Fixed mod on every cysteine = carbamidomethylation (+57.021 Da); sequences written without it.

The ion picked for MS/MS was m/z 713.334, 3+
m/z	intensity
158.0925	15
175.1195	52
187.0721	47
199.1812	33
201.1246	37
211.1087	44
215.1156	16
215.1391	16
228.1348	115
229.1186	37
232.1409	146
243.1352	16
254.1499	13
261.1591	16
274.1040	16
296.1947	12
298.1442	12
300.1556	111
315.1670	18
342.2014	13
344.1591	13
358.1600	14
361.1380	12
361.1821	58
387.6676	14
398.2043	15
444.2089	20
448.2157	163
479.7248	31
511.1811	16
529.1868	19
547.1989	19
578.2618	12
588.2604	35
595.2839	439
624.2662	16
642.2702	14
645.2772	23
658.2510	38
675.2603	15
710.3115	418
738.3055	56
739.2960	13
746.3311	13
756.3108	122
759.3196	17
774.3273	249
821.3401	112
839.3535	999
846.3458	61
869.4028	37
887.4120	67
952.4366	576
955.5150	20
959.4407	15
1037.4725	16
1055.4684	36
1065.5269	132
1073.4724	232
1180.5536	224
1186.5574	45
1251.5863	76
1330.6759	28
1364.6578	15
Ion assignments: y1 +R = 175.1195, y2 +G = 232.1409, y3 +E = 361.1821, y4 +S = 448.2157, y5 +F = 595.2839, y5²⁺ = 298.1442, y6 +D = 710.3115, y7 +E = 839.3535, y8 +I = 952.4366, y9 +L = 1065.5269, y10 +D = 1180.5536, y11 +A = 1251.5863, y12 +L = 1364.6578, b2 +VQ = 228.1348, b3 +S = 315.1670, b6 +TGD = 588.2604, b8 +GE = 774.3273, b9 +L = 887.4120, b11 +AD = 1073.4724, b12 +L = 1186.5574, y1-NH3 = 158.0925, y2-NH3 = 215.1156, y3-NH3 = 344.1591, y5-NH3 = 578.2618, y7-H2O = 821.3401, b2-NH3 = 211.1087, b4-H2O = 398.2043, b8-H2O = 756.3108, b9-H2O = 869.4028, b11-H2O = 1055.4684, a8 = 746.3311, int(GE) = 187.0721, int(DL-CO) = 201.1246, int(EL-CO) = 215.1391, int(DL) = 229.1186, int(EL) = 243.1352, int(TGD) = 274.1040, int(GEL) = 300.1556, int(DLI) = 342.2014, int(IED) = 358.1600, int(STGD) = 361.1380
Top hit: VQSTGDGELADLIEDFSEGR
Confidence: confident, 99%
Chemical formula: C89H140N24O37 | Monoisotopic mass: 2136.9811 Da | Explained intensity: 90% | Cleavages seen: 15 of 19 | Measured neutral mass: 2136.980 Da | Residues whose order the peaks leave open: V1-Q2, T4-D6, G7-E8

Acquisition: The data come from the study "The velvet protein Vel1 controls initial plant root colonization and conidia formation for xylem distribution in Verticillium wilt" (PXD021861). Material from Verticillium dahliae JR2 was analysed. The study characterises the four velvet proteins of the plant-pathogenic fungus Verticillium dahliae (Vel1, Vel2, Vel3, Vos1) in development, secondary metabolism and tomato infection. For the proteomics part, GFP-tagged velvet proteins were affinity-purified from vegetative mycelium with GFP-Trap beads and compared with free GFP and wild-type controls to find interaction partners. Recorded for this sample: strain: JR2; material: mycelium; medium: potato dextrose medium; time: 72 h growth; extract: GFP-Trap affinity pull-down. Digestion was done with trypsin. For these measurements the instrument was Q Exactive HF. These are deconvoluted peaks, so an ion of higher charge, the precursor included, can appear at its 1+ m/z.